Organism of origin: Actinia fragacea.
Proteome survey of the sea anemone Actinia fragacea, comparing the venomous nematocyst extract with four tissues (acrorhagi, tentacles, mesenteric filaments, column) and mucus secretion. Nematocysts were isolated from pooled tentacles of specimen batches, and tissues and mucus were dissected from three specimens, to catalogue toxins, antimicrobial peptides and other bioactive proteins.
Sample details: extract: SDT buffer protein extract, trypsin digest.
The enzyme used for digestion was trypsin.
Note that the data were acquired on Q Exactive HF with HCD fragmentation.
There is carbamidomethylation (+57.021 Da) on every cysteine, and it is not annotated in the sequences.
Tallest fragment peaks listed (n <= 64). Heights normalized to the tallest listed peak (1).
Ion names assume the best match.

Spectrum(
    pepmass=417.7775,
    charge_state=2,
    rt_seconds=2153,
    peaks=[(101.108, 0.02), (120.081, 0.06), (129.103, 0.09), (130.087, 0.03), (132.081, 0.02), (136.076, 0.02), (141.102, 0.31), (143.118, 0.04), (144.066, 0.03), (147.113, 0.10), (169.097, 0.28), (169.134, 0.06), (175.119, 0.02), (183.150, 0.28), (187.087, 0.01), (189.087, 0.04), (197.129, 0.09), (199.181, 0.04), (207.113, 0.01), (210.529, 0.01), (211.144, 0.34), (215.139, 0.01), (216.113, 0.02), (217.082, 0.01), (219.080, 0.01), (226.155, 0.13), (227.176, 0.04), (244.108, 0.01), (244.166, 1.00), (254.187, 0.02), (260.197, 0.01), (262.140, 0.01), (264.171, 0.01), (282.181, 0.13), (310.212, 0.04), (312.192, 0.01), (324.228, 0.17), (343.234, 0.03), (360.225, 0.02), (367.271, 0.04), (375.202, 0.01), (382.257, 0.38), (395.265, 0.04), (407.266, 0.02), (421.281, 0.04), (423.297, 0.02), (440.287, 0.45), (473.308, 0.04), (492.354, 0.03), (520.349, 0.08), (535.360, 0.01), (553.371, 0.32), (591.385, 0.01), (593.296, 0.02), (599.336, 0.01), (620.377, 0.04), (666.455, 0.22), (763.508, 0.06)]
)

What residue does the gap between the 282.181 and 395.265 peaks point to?
Delta = 113.084; match: leucine or isoleucine (L/I) (residue mass 113.084).

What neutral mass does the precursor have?
Neutral mass = 2 × (m/z − 1.00728) = 833.540 Da.

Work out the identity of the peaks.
[(101.108, "immonium K"), (129.103, "y1-H2O+"), (130.087, "y1-NH3+"), (141.102, "a2+"), (147.113, "y1+"), (169.097, "b2+"), (169.134, "int. PV-CO"), (183.150, "int. PI-CO"), (197.129, "int. PV"), (199.181, "int. II-CO"), (211.144, "int. PI"), (226.155, "y2-H2O+"), (227.176, "int. II"), (244.166, "y2+"), (254.187, "a3+"), (264.171, "b3-H2O+"), (282.181, "b3+"), (310.212, "int. IPV"), (324.228, "int. PII"), (343.234, "y3+"), (367.271, "a4+"), (382.257, "y7++"), (395.265, "b4+"), (407.266, "int. IPVP"), (421.281, "int. PIIP"), (423.297, "int. IIPV"), (440.287, "y4+"), (520.349, "int. PIIPV"), (553.371, "y5+"), (591.385, "b6+"), (666.455, "y6+"), (763.508, "y7+")]

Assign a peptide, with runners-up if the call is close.
APIIPVPK
Assignment confidence: 99%

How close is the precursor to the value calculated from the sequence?
The calculated m/z is 417.7760, so the error is +3.6 ppm.

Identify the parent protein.
Drebrin-like protein B (LOC116297894, A0A6P8I2N6, Actinia tenebrosa), residues 359 to 366.

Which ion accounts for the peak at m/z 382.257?
Ion y7++ is the peak at m/z 382.257: the last 7 residues (PIIPVPK), charge 2+.

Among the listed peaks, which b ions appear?
b2, b3, b4 and b6.